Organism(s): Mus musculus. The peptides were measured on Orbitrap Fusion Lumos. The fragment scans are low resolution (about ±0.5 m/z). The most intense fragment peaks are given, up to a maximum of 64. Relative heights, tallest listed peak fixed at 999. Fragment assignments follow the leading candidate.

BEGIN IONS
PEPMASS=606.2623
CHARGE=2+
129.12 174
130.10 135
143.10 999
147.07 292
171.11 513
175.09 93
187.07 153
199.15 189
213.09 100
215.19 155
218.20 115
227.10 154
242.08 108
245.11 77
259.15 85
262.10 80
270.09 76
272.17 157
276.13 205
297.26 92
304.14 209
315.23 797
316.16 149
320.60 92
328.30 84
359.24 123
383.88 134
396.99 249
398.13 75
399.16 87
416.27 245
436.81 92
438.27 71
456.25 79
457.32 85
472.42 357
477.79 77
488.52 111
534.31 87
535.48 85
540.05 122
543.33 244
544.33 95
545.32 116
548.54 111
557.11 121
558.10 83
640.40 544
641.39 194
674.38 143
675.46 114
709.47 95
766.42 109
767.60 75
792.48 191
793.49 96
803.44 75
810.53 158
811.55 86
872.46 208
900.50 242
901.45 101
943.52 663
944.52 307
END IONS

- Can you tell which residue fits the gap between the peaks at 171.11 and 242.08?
  Gap 70.97: alanine (A), residue mass 71.04.

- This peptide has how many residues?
  11 residues.

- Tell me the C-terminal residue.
  Lysine (K)

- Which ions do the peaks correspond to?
  147.07 = y1 +K, 218.20 = y2 +A, 315.23 = y3 +P, 416.27 = y4 +T, 545.32 = y5 +E, 674.38 = y6 +E, 803.44 = y7 +E, 171.11 = b2 +AV, 242.08 = b3 +A, 129.12 = y1-H2O, 297.26 = y3-H2O, 872.46 = y8-H3PO4, 943.52 = y9-H3PO4, 472.42 = y9-H3PO4++, 143.10 = a2, 944.52 = y9-H3PO4 iso1

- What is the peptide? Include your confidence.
  AVAS(+79.97)EEETPAK
Reliability: 99%

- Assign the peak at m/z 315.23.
  The peak at m/z 315.23 is y3: the last 3 residues (PAK), charge 1+.

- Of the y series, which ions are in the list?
  y1, y2, y3, y4, y5, y6 and y7.

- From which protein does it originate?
  Neurofilament heavy polypeptide (Nefh, P19246), residues 962 to 972.

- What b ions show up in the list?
  b2 and b3.